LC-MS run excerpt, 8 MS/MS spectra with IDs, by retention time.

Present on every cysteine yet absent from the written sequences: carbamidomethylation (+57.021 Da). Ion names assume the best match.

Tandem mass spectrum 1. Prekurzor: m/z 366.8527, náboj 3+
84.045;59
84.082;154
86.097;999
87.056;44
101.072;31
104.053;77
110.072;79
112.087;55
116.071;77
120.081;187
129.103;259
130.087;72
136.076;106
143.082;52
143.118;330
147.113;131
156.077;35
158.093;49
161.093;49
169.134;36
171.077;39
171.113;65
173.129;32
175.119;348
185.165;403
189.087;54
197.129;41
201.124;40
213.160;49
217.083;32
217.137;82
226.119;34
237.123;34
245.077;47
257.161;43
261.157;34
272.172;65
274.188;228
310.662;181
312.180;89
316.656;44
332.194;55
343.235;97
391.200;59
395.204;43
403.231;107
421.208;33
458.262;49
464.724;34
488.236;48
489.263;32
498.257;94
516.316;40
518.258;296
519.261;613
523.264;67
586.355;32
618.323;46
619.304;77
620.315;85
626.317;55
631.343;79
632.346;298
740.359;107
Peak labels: 175.12 is y1 +R, 312.18 is y2 +H, 498.26 is y3 +W, 626.32 is y4 +Q, 740.36 is y5 +N, 421.21 is y6 2+ +T, 464.72 is y7 2+ +S, 171.11 is b2 +AV, 158.09 is y1-NH3, 143.12 is a2, 84.05 is imm(Q-NH3), 87.06 is imm(N), 101.07 is imm(Q), 110.07 is imm(H), 112.09 is imm(R-NH3)
Candidates: {"AVSTNQWHR": "99%"}
Precursor mass error: -0.3 ppm
Observed mass: 1097.536 Da

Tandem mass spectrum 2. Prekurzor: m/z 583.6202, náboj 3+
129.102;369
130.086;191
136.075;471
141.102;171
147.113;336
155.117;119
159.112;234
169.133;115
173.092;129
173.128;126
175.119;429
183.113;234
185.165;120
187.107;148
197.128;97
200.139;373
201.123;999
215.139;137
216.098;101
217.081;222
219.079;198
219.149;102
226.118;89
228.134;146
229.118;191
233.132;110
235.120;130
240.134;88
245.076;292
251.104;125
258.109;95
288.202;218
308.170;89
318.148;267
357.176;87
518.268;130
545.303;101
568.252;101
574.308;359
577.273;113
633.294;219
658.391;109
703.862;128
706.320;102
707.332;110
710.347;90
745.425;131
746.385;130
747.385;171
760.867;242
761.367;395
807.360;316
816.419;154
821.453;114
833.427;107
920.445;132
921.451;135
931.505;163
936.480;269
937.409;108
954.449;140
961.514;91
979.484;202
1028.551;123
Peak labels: 147.11 is y1 +K, 833.43 is y7, 961.51 is y8 +K, 710.35 is y12 2+, 760.87 is y13 2+ +T, 229.12 is b2 +DI, 129.10 is y1-H2O, 130.09 is y1-NH3, 201.12 is a2, 761.37 is y13 2+ iso1
Candidates: {"DITAEEEKEEVESLK": "90%"}
Precursor mass error: +1.4 ppm
Observed mass: 1747.839 Da

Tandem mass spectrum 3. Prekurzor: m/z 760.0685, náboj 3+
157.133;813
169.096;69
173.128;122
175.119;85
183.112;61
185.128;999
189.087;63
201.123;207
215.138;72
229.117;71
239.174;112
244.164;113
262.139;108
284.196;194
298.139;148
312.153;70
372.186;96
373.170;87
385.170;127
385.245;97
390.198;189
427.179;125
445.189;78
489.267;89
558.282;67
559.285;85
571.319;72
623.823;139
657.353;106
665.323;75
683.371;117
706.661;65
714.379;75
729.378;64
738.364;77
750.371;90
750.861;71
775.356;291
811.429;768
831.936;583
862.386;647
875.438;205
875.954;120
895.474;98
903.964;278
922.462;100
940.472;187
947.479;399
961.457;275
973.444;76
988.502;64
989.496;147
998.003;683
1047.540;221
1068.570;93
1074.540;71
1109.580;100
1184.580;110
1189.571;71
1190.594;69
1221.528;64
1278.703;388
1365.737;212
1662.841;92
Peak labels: 262.14 is y2 +DK, 390.20 is y3 +Q, 489.27 is y4 +V, 657.35 is y6 +PA, 714.38 is y7 +G, 811.43 is y8 +P, 940.47 is y9 +E, 1068.57 is y10 +K, 1278.70 is y12 +PL, 1365.74 is y13 +S, 683.37 is y13 2+, 831.94 is y16 2+ +PAE, 903.96 is y18 2+ +GS, 947.48 is y19 2+ +S, 998.00 is y20 2+ +T, 1047.54 is y21 2+ +V, 185.13 is b2 +AL, 284.20 is b3 +V, 385.25 is b4 +T, 895.47 is b19 2+, 372.19 is y3-H2O, 373.17 is y3-NH3, 922.46 is y9-H2O, 989.50 is y20-NH3 2+, 157.13 is a2, 169.10 is internal PA, 173.13 is internal VT-CO, 183.11 is internal VT-H2O, 189.09 is internal TS, 201.12 is internal VT, 298.14 is internal PAE, 385.17 is internal SPAE
Candidates: {"ALVTSGSPAESPLKEPGPAVQDK": "99%"}
Precursor mass error: -0.7 ppm
Observed mass: 2277.184 Da
Further peaks fit a co-eluting peptide: ESLDLVSPSSEEAR, charge 2, m/z 759.87; its peaks: 175.12 is y1, 445.19 is b4, 775.36 is y7, 862.39 is y8, 961.46 is y9, 1074.54 is y10, 1189.57 is y11

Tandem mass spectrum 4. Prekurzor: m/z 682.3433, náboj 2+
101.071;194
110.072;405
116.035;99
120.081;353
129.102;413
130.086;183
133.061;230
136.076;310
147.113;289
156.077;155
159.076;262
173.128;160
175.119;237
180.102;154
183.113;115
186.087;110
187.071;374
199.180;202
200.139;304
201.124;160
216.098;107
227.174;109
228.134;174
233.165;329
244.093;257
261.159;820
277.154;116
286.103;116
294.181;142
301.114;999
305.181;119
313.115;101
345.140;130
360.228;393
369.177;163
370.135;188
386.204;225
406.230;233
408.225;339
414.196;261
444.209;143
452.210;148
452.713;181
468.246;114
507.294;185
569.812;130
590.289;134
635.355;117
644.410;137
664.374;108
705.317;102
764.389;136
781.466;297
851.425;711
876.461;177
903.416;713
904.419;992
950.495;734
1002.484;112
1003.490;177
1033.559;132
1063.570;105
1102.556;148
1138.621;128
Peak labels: 147.11 is y1 +K, 294.18 is y2 +F, 408.23 is y3 +N, 507.29 is y4 +V, 635.36 is y5 +Q, 764.39 is y6 +E, 851.43 is y7 +S, 950.50 is y8 +V, 1063.57 is y9 +I, 187.07 is b2 +DA, 301.11 is b3 +N, 414.20 is b4 +I, 129.10 is y1-H2O, 130.09 is y1-NH3, 277.15 is y2-NH3, 159.08 is a2, 386.20 is a4, 345.14 is internal SEQ, 444.21 is internal VSEQ, 101.07 is imm(Q), 120.08 is imm(F)
Candidates: {"DANIVSEQVNFK": "99%"}
Precursor mass error: -4.3 ppm
Observed mass: 1362.672 Da
Further peaks fit a co-eluting peptide: LFVVPTDESQAR, charge 2, m/z 681.36; its peaks: 175.12 is y1, 261.16 is b2, 360.23 is b3, 590.29 is y5, 705.32 is y6, 903.42 is y8, 1002.48 is y9

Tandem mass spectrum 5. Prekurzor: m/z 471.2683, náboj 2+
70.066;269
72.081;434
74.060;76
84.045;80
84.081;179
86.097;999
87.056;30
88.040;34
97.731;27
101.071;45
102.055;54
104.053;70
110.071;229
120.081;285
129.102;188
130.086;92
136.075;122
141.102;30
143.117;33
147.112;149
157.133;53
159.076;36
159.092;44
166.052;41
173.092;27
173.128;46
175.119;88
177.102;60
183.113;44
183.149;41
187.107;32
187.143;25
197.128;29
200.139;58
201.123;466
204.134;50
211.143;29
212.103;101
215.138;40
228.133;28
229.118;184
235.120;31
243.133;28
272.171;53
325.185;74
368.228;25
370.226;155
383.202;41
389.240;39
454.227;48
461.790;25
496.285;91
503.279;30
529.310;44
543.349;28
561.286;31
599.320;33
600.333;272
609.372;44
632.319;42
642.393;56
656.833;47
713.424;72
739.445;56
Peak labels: 147.11 is y1 +K, 389.24 is y3 +IE, 503.28 is y4 +N, 600.33 is y5 +P, 713.42 is y6 +I, 229.12 is b2 +DI, 129.10 is y1-H2O, 130.09 is y1-NH3, 88.04 is a1, 201.12 is a2, 183.15 is internal IP-CO, 200.14 is internal NI-CO, 211.14 is internal IP, 212.10 is internal PN, 215.14 is internal IE-CO, 228.13 is internal NI, 243.13 is internal IE, 325.19 is internal IPN, 454.23 is internal PNIE, 70.07 is imm(P), 84.05 is imm(E-H2O), 84.08 is imm(K-NH3), 86.10 is imm(L/I), 87.06 is imm(N), 102.06 is imm(E)
Candidates: {"DIIPNIEK": "98%"}
Precursor mass error: -1.0 ppm
Observed mass: 940.522 Da

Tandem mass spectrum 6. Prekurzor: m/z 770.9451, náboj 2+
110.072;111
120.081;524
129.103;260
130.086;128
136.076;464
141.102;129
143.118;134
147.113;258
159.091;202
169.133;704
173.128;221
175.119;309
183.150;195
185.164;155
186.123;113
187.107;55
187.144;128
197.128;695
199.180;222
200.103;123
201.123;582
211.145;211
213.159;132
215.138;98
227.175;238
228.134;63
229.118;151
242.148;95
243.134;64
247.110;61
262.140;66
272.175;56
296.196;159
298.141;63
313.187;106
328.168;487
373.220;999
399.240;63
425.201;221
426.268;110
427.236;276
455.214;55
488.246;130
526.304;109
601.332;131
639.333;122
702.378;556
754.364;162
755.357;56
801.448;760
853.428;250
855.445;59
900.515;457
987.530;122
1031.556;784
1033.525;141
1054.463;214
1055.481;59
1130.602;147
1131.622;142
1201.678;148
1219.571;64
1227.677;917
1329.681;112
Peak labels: 175.12 is y1 +R, 373.22 is y3 +PT, 488.25 is y4 +D, 601.33 is y5 +L, 702.38 is y6 +T, 801.45 is y7 +V, 900.52 is y8 +V, 1031.56 is y9 +M, 1227.68 is y11 +PV, 201.12 is b2 +LS, 296.20 is b3-H2O, 173.13 is a2, 169.13 is internal PV-CO, 183.15 is internal IP-CO, 187.14 is internal TL-CO, 197.13 is internal PV, 211.15 is internal IP, 215.14 is internal TL, 229.12 is internal LD, 328.17 is internal PVM, 427.24 is internal PVMV, 526.30 is internal PVMVV
Candidates: {"LSIPVMVVTLDPTR": "99%"}
Precursor mass error: +4.0 ppm
Observed mass: 1539.876 Da

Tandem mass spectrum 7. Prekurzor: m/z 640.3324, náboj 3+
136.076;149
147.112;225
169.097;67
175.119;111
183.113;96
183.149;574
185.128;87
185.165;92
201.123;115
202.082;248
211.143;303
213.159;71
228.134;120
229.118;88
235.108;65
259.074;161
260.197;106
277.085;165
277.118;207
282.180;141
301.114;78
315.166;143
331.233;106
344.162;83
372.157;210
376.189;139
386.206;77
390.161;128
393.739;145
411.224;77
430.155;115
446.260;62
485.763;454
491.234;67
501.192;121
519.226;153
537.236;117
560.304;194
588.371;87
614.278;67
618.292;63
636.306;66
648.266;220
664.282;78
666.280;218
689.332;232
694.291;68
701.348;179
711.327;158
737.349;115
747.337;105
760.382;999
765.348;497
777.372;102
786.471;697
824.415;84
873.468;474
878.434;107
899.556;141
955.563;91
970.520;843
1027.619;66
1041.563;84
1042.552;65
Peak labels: 147.11 is y1 +K, 260.20 is y2 +I, 331.23 is y3 +A, 446.26 is y4 +D, 560.30 is y5 +N, 760.38 is y7 +AE, 873.47 is y8 +L, 970.52 is y9 +P, 485.76 is y9 2+, 1041.56 is y10 +A, 277.09 is b2 +EM[Oxidation], 537.24 is b4 +IF, 666.28 is b5 +E, 765.35 is b6 +V, 878.43 is b7 +L, 259.07 is b2-H2O, 372.16 is b3-H2O, 519.23 is b4-H2O, 648.27 is b5-H2O, 701.35 is b6-CH4SO, 747.34 is b6-H2O, 737.35 is a6, 169.10 is internal AP, 183.15 is internal PL-CO, 185.13 is internal LA, 185.17 is internal VL-CO, 201.12 is internal EV-CO, 211.14 is internal PL, 213.16 is internal VL, 229.12 is internal EV, 277.12 is internal FE, 282.18 is internal LAP, 301.11 is internal NDA, 376.19 is internal FEV, 411.22 is internal PLAE, 430.16 is internal AEND
Candidates: {"EM[Oxidation]IFEVLAPLAENDAIK": "99%"}
Precursor mass error: -0.2 ppm
Observed mass: 1917.975 Da

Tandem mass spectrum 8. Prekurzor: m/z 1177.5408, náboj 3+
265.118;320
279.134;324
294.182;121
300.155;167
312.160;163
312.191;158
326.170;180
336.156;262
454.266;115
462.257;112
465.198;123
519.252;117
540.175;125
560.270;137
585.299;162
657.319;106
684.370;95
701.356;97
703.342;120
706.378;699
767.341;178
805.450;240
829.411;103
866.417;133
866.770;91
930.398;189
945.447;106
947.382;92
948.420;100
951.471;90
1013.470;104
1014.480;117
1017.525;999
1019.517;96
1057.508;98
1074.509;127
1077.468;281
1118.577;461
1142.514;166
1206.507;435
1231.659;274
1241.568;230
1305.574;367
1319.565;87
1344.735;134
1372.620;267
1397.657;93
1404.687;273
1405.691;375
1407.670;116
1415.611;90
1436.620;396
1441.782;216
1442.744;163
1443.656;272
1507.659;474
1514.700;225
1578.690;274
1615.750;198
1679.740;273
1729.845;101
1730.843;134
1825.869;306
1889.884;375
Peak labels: 462.26 is y4, 706.38 is y6 +PF, 805.45 is y7 +V, 1017.53 is y9 +PD, 1118.58 is y10 +T, 1231.66 is y11 +L, 1344.74 is y12 +I, 300.16 is b3 +VEA, 585.30 is b6 +VDA, 947.38 is b9 +DCS, 1319.57 is b12 +PQF, 1407.67 is y24-NH3 2+, 294.18 is internal LTP-H2O, 312.19 is internal LTP, 540.18 is internal CSYE, 560.27 is internal PFTVD
Candidates: {"VEAVDADCSPQFSQICSYEILTPDVPFTVDK": "90%"}
Precursor mass error: -7.5 ppm
Observed mass: 3529.601 Da

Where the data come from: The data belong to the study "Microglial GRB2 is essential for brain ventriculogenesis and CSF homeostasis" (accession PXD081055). Species of origin: Mus musculus. The study asks how loss of the adaptor protein GRB2 in microglia affects brain development and cerebrospinal fluid homeostasis. Whole brains from control (Grb2 fl/fl) mice and hydrocephalic mice with microglia-specific Grb2 deletion (Cx3cr1-Cre Grb2 fl/fl) were compared by label-free proteomics. Proteolysis: trypsin. Recorded with HCD fragmentation (instrument: Q Exactive Plus).